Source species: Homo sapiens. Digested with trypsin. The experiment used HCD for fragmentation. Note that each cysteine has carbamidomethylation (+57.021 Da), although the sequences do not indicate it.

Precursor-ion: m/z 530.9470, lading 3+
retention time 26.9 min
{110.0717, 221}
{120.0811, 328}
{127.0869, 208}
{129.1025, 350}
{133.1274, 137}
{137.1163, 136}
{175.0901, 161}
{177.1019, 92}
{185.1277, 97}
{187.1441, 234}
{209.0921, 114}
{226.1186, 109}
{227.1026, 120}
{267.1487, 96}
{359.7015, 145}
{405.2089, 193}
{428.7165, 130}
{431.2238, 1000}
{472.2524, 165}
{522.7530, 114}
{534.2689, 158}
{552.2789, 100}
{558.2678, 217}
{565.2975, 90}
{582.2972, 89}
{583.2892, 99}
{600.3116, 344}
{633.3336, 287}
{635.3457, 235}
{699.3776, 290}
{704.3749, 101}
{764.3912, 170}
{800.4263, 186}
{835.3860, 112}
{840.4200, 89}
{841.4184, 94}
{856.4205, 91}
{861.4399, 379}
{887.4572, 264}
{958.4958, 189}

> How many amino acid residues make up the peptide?
Residue count: 15.

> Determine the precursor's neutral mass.
1589.819 Da = 3 × (m/z − 1.00728).

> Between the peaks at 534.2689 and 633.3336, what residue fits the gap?
Measured gap 99.0647 versus residue mass 99.0684: a match to valine (V).

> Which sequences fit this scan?
NKGFSVASTVQSHTK [0.99]

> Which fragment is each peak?
  110.0717 immonium H
  120.0811 immonium F
  129.1025 y1-H2O
  226.1186 b2-NH3
  431.2238 y12+++
  472.2524 y4
  534.2689 b5
  582.2972 y5-H2O
  583.2892 y5-NH3
  600.3116 y5
  633.3336 b6
  699.3776 y6
  704.3749 b7
  800.4263 y7
  887.4572 y8
  958.4958 y9